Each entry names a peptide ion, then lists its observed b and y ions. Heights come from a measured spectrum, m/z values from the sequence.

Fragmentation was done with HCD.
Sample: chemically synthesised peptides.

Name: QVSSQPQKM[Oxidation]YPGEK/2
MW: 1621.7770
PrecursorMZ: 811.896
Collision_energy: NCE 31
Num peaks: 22
147.113 7 y1
228.134 32 b2
276.155 4 y2
315.166 9 b3
333.177 7 y3
402.198 10 b4
430.230 87 y4
530.257 12 b5
547.271 24 y9(2+)
593.293 19 y5
654.816 7 y11(2+)
698.332 35 y12(2+)
738.843 4 b13(2+)
740.328 13 y6
747.867 9 y13(2+)
868.423 12 y7
996.482 4 y8
1093.535 100 y9
1193.562 12 b10
1221.593 3 y10
1308.625 9 y11
1395.657 28 y12

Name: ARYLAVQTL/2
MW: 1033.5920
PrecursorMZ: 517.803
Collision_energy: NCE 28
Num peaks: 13
132.102 24 y1
233.150 74 y2
288.169 3 b5(2+)
337.703 11 b6(2+)
361.208 6 y3
391.209 2 b3
401.732 8 b7(2+)
452.256 14 b8(2+)
504.293 13 b4
575.330 61 b5
674.398 100 b6
802.457 93 b7
903.505 13 b8

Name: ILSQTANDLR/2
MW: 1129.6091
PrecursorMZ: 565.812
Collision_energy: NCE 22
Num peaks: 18
175.119 4 y1
227.175 70 b2
288.203 22 y2
314.207 10 b3
403.230 3 y3
409.212 5 y7(2+)
442.266 6 b4
452.728 41 y8(2+)
509.270 16 y9(2+)
517.273 10 y4
543.314 7 b5
588.310 21 y5
614.351 3 b6
689.358 33 y6
817.416 13 y7
843.421 7 b8
904.448 100 y8
1017.532 6 y9

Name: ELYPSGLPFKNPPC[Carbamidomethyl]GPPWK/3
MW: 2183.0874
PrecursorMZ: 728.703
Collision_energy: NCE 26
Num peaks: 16
243.134 29 b2
406.197 6 b3
469.731 17 y8(2+)
526.753 2 y9(2+)
584.319 2 y5
712.861 24 y12(2+)
760.388 1 b7
769.403 2 y13(2+)
797.914 7 y14(2+)
841.430 20 y15(2+)
889.956 100 y16(2+)
926.459 1 b17(2+)
938.455 14 y8
971.488 21 y17(2+)
1052.498 4 y9
1424.714 4 y12

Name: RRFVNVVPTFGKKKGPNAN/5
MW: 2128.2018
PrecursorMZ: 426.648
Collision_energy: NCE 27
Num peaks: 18
133.061 3 y1
280.177 1 b4(2+)
337.198 48 b5(2+)
386.732 100 b6(2+)
420.235 5 y12(3+)
436.267 19 b7(2+)
457.264 1 y9(2+)
484.793 2 b8(2+)
524.295 3 y15(3+)
530.799 7 y10(2+)
535.317 5 b9(2+)
581.322 5 y11(2+)
600.310 1 y6
629.849 42 y12(2+)
637.362 2 b11(2+)
673.389 2 b5
728.405 2 y7
913.521 1 y9